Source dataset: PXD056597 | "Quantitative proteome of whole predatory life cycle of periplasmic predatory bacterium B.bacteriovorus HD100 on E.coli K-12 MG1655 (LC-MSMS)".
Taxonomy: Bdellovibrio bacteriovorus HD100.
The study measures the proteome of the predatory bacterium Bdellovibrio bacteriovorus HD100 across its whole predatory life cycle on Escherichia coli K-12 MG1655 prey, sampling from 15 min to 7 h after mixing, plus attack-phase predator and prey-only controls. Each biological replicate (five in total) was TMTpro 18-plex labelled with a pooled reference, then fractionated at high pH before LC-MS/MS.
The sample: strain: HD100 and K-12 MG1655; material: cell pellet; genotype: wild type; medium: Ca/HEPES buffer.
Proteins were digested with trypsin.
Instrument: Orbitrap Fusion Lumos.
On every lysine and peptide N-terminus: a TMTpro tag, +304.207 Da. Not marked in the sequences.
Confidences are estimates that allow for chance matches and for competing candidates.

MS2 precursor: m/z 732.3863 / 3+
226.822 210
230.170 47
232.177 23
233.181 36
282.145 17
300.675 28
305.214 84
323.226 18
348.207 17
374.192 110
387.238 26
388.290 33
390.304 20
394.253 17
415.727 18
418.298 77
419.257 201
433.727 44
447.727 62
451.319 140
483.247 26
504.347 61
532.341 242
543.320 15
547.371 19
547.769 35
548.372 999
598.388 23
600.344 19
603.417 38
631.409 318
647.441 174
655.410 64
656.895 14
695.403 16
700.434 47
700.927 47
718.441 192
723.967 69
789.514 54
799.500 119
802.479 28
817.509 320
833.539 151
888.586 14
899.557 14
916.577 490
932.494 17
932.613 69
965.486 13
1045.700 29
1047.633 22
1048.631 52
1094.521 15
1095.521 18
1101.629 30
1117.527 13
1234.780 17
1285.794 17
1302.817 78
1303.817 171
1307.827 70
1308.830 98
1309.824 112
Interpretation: THGM[Oxidation]FAEPTTFGFK
ID confidence: 0.90
Other possibilities: none
Modifications: oxidation on M4 | Matched intensity: 13% | Cleavages seen: 10 of 13 | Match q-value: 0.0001 | Protein's organism: Bdellovibrio bacteriovorus | Residues the ladder does not order: T1-H2, P8-T10
Peak labels: 300.68 [b3^2], 305.21 [intact tag], 374.19 [b4^2], 447.73 [b5^2], 451.32 [y1], 483.25 [b6^2], 543.32 [b2], 547.77 [b7^2], 598.39 [y2], 600.34 [b3], 655.41 [y3], 802.48 [y4], 965.49 [b6], 1094.52 [b7], 1095.52 [b7 M+1], 1101.63 [y7]
Probably mixed in: NLVSVVPK (2+), giving 532.34 [b2], 548.37 [y2], 631.41 [b3], 647.44 [y3], 718.44 [b4], 817.51 [b5], 833.54 [y5], 916.58 [b6], 932.61 [y6], 1045.70 [y7]